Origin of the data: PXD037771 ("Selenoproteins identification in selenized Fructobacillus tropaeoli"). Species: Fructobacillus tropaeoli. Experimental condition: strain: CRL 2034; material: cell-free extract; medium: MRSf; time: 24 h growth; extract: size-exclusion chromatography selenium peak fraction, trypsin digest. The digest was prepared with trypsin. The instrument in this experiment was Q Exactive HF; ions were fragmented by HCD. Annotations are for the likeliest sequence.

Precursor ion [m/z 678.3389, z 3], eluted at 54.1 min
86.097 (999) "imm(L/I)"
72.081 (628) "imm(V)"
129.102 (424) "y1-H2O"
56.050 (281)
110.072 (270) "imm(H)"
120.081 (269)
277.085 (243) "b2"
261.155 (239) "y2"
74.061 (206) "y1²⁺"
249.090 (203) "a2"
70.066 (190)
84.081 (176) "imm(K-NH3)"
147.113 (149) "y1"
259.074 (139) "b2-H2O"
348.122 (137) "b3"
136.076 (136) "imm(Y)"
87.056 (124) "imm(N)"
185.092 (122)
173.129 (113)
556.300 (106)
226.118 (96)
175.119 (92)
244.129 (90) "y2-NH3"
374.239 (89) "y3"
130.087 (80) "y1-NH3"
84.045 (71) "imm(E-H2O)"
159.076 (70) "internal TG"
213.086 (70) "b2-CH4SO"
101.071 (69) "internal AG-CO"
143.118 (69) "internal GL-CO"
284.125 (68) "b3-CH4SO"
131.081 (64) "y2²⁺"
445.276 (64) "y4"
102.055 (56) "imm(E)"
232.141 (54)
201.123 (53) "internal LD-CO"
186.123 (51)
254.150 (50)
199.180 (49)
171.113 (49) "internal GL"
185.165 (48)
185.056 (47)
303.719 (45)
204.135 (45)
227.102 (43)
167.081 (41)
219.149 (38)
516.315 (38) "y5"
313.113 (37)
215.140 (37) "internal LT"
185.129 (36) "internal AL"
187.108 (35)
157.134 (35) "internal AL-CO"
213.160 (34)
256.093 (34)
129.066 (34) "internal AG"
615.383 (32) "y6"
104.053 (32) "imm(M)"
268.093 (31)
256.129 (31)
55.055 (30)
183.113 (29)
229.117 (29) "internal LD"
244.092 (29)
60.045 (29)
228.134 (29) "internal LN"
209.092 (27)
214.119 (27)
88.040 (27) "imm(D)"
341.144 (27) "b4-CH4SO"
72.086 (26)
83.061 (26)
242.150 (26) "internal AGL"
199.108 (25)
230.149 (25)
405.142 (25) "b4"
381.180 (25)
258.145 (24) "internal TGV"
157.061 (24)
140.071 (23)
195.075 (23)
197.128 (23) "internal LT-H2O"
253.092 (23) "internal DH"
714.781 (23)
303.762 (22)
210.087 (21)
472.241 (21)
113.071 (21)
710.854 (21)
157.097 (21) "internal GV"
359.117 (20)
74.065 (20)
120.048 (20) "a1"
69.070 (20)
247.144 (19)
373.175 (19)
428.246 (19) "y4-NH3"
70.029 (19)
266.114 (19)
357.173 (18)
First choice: M[Oxidation]EAGLTGVDHYLDVAALNK (confidence 0.99)
Modified residues: oxidation on M1
Theoretical neutral mass: 2031.9935 Da
Error: +0.7 ppm
Intensity explained: 68%
Cleavages seen: 9 of 18
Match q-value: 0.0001
Neutral mass: 2031.995 Da